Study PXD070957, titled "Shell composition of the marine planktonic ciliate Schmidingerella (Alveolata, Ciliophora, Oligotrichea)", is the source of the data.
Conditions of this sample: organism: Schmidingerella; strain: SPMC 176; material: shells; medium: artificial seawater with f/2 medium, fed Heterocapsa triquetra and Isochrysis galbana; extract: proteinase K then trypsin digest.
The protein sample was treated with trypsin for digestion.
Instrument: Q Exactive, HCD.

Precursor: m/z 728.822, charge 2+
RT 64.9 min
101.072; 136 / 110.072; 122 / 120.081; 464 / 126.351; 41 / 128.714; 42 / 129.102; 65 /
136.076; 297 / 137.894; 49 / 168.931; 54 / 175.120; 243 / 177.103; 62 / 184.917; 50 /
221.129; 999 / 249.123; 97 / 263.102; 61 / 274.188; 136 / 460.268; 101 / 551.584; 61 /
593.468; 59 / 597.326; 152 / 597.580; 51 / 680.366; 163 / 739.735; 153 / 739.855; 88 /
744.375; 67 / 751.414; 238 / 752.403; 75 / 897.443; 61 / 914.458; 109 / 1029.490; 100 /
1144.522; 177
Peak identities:
mz,ion
110.072,immonium H
120.081,immonium F
136.076,immonium Y
175.120,y1
221.129,a2
249.123,b2
263.102,FD internal
274.188,y2
460.268,y3
597.326,y4
680.366,y5-CH4SO
744.375,y5
1029.490,y8-CH4SO
1144.522,y9-CH4SO
Ranking:
- TFDDYAM[+15.9949]HWVR, probability 0.99
Elemental formula: C66H89N17O19S
Calculated mass: 1455.6241 Da
Explained intensity: 70%
Cleavages seen: 6 of 10
Measured neutral mass: 1455.629 Da
Cleavage: one end was not made by the enzyme